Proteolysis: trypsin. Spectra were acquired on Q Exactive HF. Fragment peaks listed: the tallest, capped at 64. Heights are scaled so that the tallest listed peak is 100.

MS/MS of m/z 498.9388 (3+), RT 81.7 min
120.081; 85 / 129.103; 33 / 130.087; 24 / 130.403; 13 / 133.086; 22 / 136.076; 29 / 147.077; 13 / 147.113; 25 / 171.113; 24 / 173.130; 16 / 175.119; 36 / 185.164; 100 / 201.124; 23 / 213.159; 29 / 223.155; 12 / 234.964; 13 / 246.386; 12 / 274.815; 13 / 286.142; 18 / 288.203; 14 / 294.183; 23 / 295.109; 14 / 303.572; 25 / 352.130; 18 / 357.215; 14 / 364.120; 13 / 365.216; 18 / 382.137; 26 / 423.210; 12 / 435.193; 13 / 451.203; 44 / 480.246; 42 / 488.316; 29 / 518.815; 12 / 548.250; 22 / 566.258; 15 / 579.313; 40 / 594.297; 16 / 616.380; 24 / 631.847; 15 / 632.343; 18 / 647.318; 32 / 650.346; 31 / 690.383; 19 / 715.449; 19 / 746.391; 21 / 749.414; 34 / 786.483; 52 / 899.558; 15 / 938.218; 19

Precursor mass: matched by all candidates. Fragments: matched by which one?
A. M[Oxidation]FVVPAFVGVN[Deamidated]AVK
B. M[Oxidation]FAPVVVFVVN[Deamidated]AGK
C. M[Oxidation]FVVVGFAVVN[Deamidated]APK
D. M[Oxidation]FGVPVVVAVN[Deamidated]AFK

Final answer: D, M[Oxidation]FGVPVVVAVN[Deamidated]AFK. The b and y ion matches total 2 for A, 2 for B, 2 for C and 13 for D.

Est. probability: 99%
Labelled peaks: [(120.081, "Imm-F"), (451.203, "b4"), (480.246, "y4"), (579.313, "y5"), (749.414, "y7"), (129.103, "y1-18"), (647.318, "b6"), (650.346, "y6"), (147.113, "y1"), (130.087, "y1-17"), (294.183, "y2"), (548.250, "b5"), (746.391, "b7"), (352.130, "b3"), (365.216, "y3"), (295.109, "b2")]